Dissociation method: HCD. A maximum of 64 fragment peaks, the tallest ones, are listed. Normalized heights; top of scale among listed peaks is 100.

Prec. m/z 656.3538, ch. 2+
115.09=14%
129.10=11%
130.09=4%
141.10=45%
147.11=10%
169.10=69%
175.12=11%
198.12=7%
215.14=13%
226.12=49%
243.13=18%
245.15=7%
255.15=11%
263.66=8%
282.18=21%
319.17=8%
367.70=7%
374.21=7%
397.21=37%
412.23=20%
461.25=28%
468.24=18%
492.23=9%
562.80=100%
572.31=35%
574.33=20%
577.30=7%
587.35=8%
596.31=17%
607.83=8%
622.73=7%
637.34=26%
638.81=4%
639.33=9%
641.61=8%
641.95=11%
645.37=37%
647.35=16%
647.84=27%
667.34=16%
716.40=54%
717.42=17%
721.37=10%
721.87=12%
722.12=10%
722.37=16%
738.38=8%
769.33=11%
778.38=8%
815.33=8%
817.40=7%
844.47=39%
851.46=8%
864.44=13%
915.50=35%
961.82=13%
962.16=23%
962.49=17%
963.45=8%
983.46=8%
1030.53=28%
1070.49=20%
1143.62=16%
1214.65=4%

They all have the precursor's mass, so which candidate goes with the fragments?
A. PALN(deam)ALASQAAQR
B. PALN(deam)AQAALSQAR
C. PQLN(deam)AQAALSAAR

Selected: B, PALN(deam)AQAALSQAR. b and y ions that find a matching peak: 13 for A, 21 for B and 4 for C.

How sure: 0.99
Peak identities: 141.10: a2 | 169.10: b2 | 175.12: y1 | 282.18: b3 | 374.21: y3 | 397.21: b4 | 461.25: y4 | 468.24: b5 | 572.31: y11(2+) | 574.33: y5 | 596.31: b6 | 607.83: y12(2+) | 645.37: y6 | 647.35: precursor-18(2+) | 647.84: precursor-17(2+) | 667.34: b7 | 716.40: y7 | 738.38: b8 | 844.47: y8 | 851.46: b9 | 915.50: y9 | 1030.53: y10 | 1143.62: y11 | 1214.65: y12